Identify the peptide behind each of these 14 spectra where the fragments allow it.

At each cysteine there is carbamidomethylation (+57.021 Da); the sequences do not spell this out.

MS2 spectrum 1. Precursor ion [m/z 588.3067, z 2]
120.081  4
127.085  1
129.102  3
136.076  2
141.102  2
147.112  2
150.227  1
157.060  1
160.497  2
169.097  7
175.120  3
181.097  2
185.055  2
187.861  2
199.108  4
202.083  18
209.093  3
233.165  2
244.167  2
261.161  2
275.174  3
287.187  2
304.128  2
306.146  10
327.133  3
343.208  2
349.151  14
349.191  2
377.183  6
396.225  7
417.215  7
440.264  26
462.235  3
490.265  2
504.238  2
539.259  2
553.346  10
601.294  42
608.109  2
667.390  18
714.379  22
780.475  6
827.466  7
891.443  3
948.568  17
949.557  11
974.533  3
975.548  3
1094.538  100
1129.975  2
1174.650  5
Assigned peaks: {"120.081": "imm(F)", "129.102": "y1-H2O", "147.112": "y1", "185.055": "b2-NH3", "202.083": "b2", "275.174": "y2", "327.133": "int PN(+0.98)N", "349.151": "b3", "462.235": "b4", "504.238": "y4", "601.294": "y5", "714.379": "y6", "827.466": "y7", "974.533": "y8"}
Candidates, best first:
#1 SNFLLPN(+0.98)NQK: moderate
#2 SNFLLPNN(+0.98)QK: very weak
Same sequence; the site is what is uncertain.
Observed mass: 1174.599 Da

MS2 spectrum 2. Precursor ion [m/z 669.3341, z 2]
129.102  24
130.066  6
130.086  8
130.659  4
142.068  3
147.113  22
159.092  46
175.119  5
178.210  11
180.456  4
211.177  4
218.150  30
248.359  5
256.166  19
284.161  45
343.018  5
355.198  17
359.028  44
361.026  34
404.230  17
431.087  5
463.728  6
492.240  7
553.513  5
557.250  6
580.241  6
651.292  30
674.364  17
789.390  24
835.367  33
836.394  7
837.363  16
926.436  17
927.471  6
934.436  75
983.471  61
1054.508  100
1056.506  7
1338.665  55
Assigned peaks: {"129.102": "y1-H2O", "130.086": "y1-NH3", "147.113": "y1", "159.092": "imm(W)", "218.150": "y2", "256.166": "a3", "284.161": "b3", "355.198": "b4", "404.230": "y3", "463.728": "y8²⁺", "492.240": "y9²⁺", "674.364": "y6", "789.390": "y7", "835.367": "b9", "934.436": "b10", "983.471": "y9", "1054.508": "y10"}
Candidates, best first:
#1 (+27.99)-AAIAGHDGNVWAK: strong
Mods: formylation on the N-terminus
Observed mass: 1336.654 Da

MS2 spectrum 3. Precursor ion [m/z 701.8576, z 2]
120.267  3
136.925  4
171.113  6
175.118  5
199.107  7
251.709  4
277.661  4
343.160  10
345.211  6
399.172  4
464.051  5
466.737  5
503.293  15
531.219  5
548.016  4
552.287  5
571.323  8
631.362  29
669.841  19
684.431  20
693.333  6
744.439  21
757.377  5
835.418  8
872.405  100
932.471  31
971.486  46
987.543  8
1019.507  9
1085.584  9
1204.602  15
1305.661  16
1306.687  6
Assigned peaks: {"171.113": "a2", "175.118": "y1", "199.107": "b2", "399.172": "b3-H2O", "503.293": "y4", "531.219": "b4", "693.333": "parent-NH3²⁺", "744.439": "y6", "1204.602": "y9", "1305.661": "y10"}
Candidates, best first:
#1 PTW(+31.99)NQIQSQLR: strong
Mods: dioxidation on W3
Observed mass: 1401.701 Da

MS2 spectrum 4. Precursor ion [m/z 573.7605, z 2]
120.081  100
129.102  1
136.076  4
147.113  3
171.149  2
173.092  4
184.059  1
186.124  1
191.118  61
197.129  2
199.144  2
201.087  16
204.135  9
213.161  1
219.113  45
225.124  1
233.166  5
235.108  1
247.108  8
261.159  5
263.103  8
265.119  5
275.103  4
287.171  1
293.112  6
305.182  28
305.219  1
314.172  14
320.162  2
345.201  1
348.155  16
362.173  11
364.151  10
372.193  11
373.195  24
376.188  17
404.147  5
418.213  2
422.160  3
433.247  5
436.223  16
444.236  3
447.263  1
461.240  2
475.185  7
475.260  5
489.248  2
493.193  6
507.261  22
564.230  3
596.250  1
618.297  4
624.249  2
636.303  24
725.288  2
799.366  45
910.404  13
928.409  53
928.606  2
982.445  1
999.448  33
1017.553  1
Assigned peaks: {"120.081": "imm(F)", "129.102": "y1-H2O", "136.076": "imm(Y)", "147.113": "y1", "173.092": "int AE-CO", "186.124": "y2-H2O", "191.118": "a2", "201.087": "int AE", "204.135": "y2", "219.113": "b2", "265.119": "int EY-CO", "275.103": "int EY-H2O", "287.171": "y3-H2O", "293.112": "int EY", "305.182": "y3", "320.162": "a3", "348.155": "b3", "364.151": "int AEY", "404.147": "int EYE-H2O", "418.213": "y4-H2O", "422.160": "int EYE", "436.223": "y4", "489.248": "y5-H2O", "493.193": "int AEYE", "507.261": "y5", "618.297": "y6-H2O", "636.303": "y6", "799.366": "y7", "910.404": "y8-H2O", "928.409": "y8", "999.448": "y9"}
Candidates, best first:
#1 FAEYEAMTGK: very strong
Mods: none
Observed mass: 1145.506 Da

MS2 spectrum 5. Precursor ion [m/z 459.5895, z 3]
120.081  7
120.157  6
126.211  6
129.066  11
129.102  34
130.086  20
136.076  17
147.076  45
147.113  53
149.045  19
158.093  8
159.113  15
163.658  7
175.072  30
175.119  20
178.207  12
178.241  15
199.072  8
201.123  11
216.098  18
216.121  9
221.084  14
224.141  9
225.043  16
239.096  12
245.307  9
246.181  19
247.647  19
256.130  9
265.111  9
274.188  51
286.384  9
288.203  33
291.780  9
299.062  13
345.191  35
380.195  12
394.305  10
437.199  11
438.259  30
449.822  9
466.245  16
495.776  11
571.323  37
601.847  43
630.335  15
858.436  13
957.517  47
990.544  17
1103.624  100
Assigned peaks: {"129.102": "y1-H2O", "130.086": "y1-NH3", "136.076": "imm(Y)", "147.076": "a2", "147.113": "y1", "175.072": "b2", "246.181": "y2", "256.130": "b3-H2O", "438.259": "y7²⁺", "495.776": "y8²⁺", "601.847": "y10²⁺", "990.544": "y8", "1103.624": "y9"}
Candidates, best first:
#1 SSVLN(+0.98)NRYPVVK: strong
#2 SSVLNN(+0.98)RYPVVK: very weak
Same sequence; the site is what is uncertain.
Mods: deamidation on N5
Observed mass: 1375.747 Da

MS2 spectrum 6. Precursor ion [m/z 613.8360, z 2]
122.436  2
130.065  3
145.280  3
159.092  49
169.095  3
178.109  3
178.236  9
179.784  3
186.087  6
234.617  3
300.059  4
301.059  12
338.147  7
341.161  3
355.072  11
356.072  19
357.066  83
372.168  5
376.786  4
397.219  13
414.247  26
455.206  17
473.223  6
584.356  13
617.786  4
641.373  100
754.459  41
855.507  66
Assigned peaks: {"159.092": "imm(W)", "186.087": "b2", "372.168": "b3", "397.219": "y4-NH3", "414.247": "y4", "455.206": "b4-H2O", "473.223": "b4", "584.356": "y6", "641.373": "y7", "754.459": "y8", "855.507": "y9"}
Candidates, best first:
#1 (+43.01)-AAWTLGGLPAAR: strong
Mods: carbamylation on the N-terminus
Observed mass: 1225.657 Da

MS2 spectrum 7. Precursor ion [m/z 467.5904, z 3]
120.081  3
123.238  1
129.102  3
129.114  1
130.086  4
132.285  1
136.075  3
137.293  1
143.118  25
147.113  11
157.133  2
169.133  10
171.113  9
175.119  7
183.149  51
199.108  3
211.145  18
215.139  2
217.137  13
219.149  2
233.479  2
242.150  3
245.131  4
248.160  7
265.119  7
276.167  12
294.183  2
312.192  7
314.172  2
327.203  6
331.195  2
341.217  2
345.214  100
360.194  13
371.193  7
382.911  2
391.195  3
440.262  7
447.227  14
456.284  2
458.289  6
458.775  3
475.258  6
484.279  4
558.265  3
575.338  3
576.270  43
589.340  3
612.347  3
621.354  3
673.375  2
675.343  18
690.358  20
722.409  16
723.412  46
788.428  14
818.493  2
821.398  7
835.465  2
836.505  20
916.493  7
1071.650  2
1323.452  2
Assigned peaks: {"129.114": "imm(R)", "143.118": "a2", "171.113": "b2", "175.119": "y1", "314.172": "int IEA", "341.217": "int QIV", "360.194": "y3", "371.193": "b4", "447.227": "y4", "456.284": "a5", "484.279": "b5", "558.265": "y5-H2O", "576.270": "y5", "612.347": "b6", "675.343": "y6", "788.428": "y7", "916.493": "y8"}
Candidates, best first:
#1 GIEAIQIVESGQR as its M+1 isotope: very strong
Mods: none
Observed mass: 1399.749 Da (M+1 peak)

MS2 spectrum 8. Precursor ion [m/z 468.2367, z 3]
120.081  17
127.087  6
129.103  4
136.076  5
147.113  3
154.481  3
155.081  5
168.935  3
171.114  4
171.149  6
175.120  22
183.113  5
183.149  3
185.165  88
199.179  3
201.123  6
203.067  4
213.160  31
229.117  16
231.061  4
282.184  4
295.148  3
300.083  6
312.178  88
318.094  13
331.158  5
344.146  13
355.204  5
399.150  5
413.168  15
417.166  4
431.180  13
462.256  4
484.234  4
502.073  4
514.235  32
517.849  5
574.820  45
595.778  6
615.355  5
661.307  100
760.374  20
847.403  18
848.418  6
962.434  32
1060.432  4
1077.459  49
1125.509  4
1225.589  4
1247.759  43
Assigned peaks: {"120.081": "imm(F)", "175.120": "y1", "185.165": "a2", "201.123": "int LD-CO", "203.067": "int N(+0.98)S", "213.160": "b2", "229.117": "int LD", "231.061": "int DN(+0.98)", "295.148": "y2-NH3", "300.083": "int DN(+0.98)S-H2O", "312.178": "y2", "318.094": "int DN(+0.98)S", "331.158": "y5²⁺", "344.146": "int LDN(+0.98)", "417.166": "int DN(+0.98)SV", "431.180": "int LDN(+0.98)S", "514.235": "y4", "595.778": "y10²⁺", "661.307": "y5", "760.374": "y6", "847.403": "y7", "962.434": "y8", "1060.432": "y9-NH3", "1077.459": "y9"}
Candidates, best first:
#1 IVLDN(+0.98)SVFSDHR: very strong
Mods: deamidation on N5
Observed mass: 1401.688 Da

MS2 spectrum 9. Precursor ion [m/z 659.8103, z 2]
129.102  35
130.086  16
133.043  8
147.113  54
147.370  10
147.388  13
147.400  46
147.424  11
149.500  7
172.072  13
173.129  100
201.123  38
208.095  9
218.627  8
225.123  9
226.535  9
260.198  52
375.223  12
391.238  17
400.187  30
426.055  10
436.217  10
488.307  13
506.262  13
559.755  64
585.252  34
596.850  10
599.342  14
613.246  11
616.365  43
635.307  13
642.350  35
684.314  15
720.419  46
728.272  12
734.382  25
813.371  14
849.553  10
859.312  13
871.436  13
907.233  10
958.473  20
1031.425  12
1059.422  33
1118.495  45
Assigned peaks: {"129.102": "y1-H2O", "130.086": "y1-NH3", "133.043": "imm(C(cam))", "147.113": "y1", "173.129": "a2", "201.123": "b2", "260.198": "y2", "391.238": "y3", "436.217": "y7²⁺", "506.262": "y4", "559.755": "y9²⁺", "585.252": "b5", "635.307": "y5", "684.314": "b6", "734.382": "y6", "813.371": "b7", "871.436": "y7", "958.473": "y8", "1031.425": "a9", "1059.422": "b9", "1118.495": "y9"}
Candidates, best first:
#1 TVCSHVEN(+0.98)MIK: very strong
Mods: deamidation on N8
Observed mass: 1317.606 Da

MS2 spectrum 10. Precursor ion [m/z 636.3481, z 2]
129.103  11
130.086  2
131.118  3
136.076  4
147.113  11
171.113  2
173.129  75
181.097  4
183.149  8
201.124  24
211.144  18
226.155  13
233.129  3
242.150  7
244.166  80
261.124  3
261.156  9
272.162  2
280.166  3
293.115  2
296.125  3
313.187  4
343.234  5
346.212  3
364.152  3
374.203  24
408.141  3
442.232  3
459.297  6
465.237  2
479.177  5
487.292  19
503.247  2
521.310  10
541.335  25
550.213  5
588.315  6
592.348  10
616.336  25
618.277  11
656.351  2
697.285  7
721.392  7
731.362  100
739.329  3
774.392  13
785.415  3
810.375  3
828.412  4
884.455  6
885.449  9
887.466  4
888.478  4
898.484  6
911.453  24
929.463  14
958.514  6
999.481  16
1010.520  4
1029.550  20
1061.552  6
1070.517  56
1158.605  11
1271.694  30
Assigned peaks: {"242.150": "b2", "313.187": "b3", "588.315": "y6", "774.392": "y7", "958.514": "y9", "1029.550": "y10"}
Candidates, best first:
#1 LQAALWAAAAER as its M+1 isotope: very weak
Observed mass: 1270.682 Da (M+1 peak)

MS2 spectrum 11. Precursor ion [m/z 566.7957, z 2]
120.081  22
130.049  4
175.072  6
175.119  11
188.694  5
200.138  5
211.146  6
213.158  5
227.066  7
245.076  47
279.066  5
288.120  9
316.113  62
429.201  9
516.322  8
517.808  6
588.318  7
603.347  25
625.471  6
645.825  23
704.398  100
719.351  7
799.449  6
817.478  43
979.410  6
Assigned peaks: {"175.119": "y1", "213.158": "int LV", "227.066": "b2-H2O", "245.076": "b2", "288.120": "a3", "316.113": "b3", "429.201": "b4", "516.322": "y4", "603.347": "y5", "704.398": "y6", "817.478": "y7"}
Candidates, best first:
#1 (+27.99)-SEALTSLVER: strong
Mods: formylation on the N-terminus
Observed mass: 1131.577 Da

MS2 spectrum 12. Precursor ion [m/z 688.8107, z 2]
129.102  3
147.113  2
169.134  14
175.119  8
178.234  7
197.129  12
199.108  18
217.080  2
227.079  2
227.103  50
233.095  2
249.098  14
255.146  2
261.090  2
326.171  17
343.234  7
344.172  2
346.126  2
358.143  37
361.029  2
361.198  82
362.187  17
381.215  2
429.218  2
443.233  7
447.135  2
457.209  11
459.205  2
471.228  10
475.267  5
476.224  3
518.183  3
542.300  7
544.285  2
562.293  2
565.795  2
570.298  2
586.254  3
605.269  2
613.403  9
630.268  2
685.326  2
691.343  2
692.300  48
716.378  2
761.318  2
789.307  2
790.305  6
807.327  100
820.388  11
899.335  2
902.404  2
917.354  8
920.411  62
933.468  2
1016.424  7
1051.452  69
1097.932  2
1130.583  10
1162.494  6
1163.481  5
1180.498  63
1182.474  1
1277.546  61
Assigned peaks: {"169.134": "a2", "175.119": "y1", "197.129": "b2", "199.108": "int PE-CO", "217.080": "int SE", "227.103": "int PE", "233.095": "int EM-CO", "261.090": "int EM", "326.171": "b3", "344.172": "y2-NH3", "358.143": "int PEM", "361.198": "y2", "429.218": "a4", "447.135": "int N(+0.98)SED", "457.209": "b4", "471.228": "int PEML", "476.224": "y3", "542.300": "a5", "570.298": "b5", "586.254": "int PEMLN(+0.98)", "605.269": "y4", "630.268": "y10-H2O²⁺", "685.326": "b6", "692.300": "y5", "790.305": "y6-NH3", "807.327": "y6", "902.404": "y7-H2O", "920.411": "y7", "1016.424": "b9", "1051.452": "y8", "1162.494": "y9-H2O", "1180.498": "y9", "1277.546": "y10"}
Candidates, best first:
#1 VPEMLN(+0.98)SEDWR: very strong
Mods: deamidation on N6
Observed mass: 1375.607 Da

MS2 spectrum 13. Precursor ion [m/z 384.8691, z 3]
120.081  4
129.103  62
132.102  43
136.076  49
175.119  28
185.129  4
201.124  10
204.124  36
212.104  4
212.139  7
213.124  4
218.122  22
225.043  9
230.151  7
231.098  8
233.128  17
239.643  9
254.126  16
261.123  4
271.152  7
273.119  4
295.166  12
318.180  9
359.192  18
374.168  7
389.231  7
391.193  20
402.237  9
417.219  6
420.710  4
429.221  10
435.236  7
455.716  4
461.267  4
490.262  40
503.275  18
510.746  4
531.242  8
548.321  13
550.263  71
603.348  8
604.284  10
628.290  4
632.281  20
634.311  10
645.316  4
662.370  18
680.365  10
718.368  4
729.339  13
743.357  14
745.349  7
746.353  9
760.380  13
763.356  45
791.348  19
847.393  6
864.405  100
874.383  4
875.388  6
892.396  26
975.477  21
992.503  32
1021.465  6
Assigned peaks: {"132.102": "y1", "136.076": "imm(Y)", "212.139": "b2-H2O", "213.124": "b2-NH3", "230.151": "b2", "295.166": "y2", "359.192": "b3", "420.710": "b7-NH3²⁺", "429.221": "b7²⁺", "548.321": "y4", "604.284": "b5", "662.370": "y5", "743.357": "b6-NH3", "760.380": "b6"}
Candidates, best first:
#1 KTEMNRPYL as its M+1 isotope: very strong
Mods: none
Observed mass: 1151.585 Da (M+1 peak)

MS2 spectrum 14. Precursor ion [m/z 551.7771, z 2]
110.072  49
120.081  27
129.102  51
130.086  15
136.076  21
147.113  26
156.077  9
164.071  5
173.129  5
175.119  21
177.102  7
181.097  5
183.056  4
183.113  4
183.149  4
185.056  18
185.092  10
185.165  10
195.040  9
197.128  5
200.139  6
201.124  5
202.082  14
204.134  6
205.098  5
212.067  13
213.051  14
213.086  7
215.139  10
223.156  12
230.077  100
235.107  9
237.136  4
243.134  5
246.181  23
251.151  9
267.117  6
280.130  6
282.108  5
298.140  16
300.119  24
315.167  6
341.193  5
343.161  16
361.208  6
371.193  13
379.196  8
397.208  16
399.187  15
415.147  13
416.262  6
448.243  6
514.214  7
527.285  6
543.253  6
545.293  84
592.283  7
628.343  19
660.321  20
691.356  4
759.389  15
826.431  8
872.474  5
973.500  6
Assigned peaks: {"129.102": "y1-H2O", "130.086": "y1-NH3", "147.113": "y1", "185.092": "int PS", "202.082": "a2", "212.067": "b2-H2O", "213.051": "b2-NH3", "213.086": "int DP", "230.077": "b2", "246.181": "y2", "282.108": "int DPS-H2O", "300.119": "int DPS", "315.167": "a3", "343.161": "b3", "361.208": "y3", "371.193": "y7-H2O²⁺", "399.187": "int VDPS", "415.147": "int DPSD", "448.243": "y4", "527.285": "y5-H2O", "545.293": "y5", "660.321": "y6", "759.389": "y7", "872.474": "y8"}
Candidates, best first:
#1 DNLVDPSDVK as its M+1 isotope: very strong
Mods: none
Observed mass: 1101.540 Da (M+1 peak)

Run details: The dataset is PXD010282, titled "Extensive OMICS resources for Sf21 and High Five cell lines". The study covers Spodoptera frugiperda and Trichoplusia ni. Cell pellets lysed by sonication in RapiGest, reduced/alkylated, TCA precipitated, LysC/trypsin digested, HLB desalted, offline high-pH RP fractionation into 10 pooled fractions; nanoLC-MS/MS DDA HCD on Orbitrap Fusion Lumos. The enzyme used for digestion was trypsin. Note that fragments of known charge are reported as if singly charged.